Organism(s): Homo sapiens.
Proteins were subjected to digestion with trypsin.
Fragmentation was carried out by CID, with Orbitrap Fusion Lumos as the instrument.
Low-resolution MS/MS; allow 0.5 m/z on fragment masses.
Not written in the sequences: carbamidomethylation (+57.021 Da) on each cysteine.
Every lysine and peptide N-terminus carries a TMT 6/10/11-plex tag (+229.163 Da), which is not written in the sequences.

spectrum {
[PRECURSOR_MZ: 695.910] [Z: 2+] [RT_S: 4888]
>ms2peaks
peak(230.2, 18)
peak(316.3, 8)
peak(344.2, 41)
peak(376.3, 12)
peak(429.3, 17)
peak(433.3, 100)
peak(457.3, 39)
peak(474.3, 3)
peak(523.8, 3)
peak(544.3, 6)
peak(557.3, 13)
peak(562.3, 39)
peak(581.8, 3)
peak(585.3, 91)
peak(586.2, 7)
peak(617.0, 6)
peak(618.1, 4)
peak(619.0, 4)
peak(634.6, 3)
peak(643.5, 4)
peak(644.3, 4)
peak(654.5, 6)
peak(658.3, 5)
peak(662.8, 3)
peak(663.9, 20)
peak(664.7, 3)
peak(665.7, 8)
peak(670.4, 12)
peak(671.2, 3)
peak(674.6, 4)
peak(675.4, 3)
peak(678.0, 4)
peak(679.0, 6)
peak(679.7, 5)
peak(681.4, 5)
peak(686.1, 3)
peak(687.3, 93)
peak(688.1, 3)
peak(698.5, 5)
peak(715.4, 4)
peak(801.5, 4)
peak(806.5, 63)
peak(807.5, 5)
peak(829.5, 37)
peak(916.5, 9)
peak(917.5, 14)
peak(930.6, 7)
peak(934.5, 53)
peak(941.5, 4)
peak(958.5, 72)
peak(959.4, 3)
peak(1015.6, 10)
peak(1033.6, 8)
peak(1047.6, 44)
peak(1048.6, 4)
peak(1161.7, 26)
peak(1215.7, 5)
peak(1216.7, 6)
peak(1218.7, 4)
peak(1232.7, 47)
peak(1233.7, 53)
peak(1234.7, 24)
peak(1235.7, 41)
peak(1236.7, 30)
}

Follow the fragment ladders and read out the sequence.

The precursor is at m/z 695.910, its charge is 2+, and its neutral mass is 1389.805 Da.

y ladder, read from the C-terminal end, beginning with water plus a proton (19.018):
y1 376.3: +357.3 = K(+229.16)
y2 433.3: +57.0 = G
y3 562.3: +129.0 = E
y5 806.5: +244.2 = a gap, perhaps D + E, or F + P, or L/I + M, or M(+15.99) + P
y6 934.5: +128.0 = Q
y7 1047.6: +113.1 = L/I
MH+ exceeds the last y ion by 343.2, corresponding to N with the terminal +229.16

Here is the b series, read from the N-terminus and starting from a proton (1.007):
b1 344.2: +343.2 = N with the terminal +229.16
b2 457.3: +113.1 = L/I
b3 585.3: +128.0 = Q
b4 698.5: +113.2 = L/I
b5 829.5: +131.0 = M
b6 958.5: +129.0 = E
b7 1015.6: +57.1 = G
Gap from the last b ion to MH+ - H2O: 357.2 = K(+229.16)

Peptide matched to the spectrum: NLQLMEGK, computed mass 1389.806 Da. The ladders do not distinguish L from I.

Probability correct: 99%
Identified fragments: 376.3 (y1) | 433.3 (y2) | 562.3 (y3) | 806.5 (y5) | 934.5 (y6) | 1047.6 (y7) | 344.2 (b1) | 457.3 (b2) | 585.3 (b3) | 698.5 (b4) | 829.5 (b5) | 958.5 (b6) | 1015.6 (b7) | 544.3 (y3-H2O) | 916.5 (y6-H2O) | 917.5 (y6-NH3) | 681.4 (b4-NH3) | 941.5 (b6-NH3) | 316.3 (a1) | 429.3 (a2) | 557.3 (a3) | 670.4 (a4) | 801.5 (a5) | 930.6 (a6) | 687.3 (precursor-H2O^2+) | 586.2 (b3 13C) | 807.5 (y5 13C) | 959.4 (b6 13C) | 1048.6 (y7 13C)